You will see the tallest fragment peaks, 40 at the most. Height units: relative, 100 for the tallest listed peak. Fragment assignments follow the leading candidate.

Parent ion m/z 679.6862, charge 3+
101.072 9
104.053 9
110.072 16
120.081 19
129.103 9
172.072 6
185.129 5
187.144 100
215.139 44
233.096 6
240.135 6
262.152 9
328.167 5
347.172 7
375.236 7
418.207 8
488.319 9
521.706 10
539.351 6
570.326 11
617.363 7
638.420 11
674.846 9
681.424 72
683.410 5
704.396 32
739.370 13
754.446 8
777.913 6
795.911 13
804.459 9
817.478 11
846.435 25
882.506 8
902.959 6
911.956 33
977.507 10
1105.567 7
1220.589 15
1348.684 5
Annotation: 187.14 is a(2) | 215.14 is b(2) | 911.96 is y(15)^2 | 704.40 is y(6) | 846.44 is y(14)^2 | 795.91 is y(13)^2 | 739.37 is y(12)^2 | 817.48 is y(7) | 977.51 is y(8) | 488.32 is y(4) | 101.07 is immonium Q | 674.85 is y(11)^2 | 104.05 is immonium M | 262.15 is y(2) | 375.24 is y(3) | 1105.57 is y(9) | 617.36 is y(5) | 902.96 is y(15)-H2O^2 | 233.10 is int MT | 1348.68 is y(11) | 328.17 is b(3)-H2O
Shortlist:
1. TLMTIEKDQC[Carbamidomethyl]ISELISR: 99%
PTMs: carbamidomethylation on C10 | Theoretical neutral mass: 2036.0282 Da | Bonds covered: 13 of 16 | Measured neutral mass: 2036.037 Da | Stretches of unproven order: T1-L2, K7-D8, S16-R17

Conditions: Sampled organism(s): Homo sapiens. Recorded for this sample: extract: whole proteome; method: triplex SILAC (light/medium/heavy), basic reversed-phase fractionation, Q Exactive; silac mix: light DMSO, medium lenalidomide 1 uM, heavy lenalidomide 10 uM; fraction: 09. Enzyme used for proteolysis: trypsin. MS2 fragmentation method: HCD.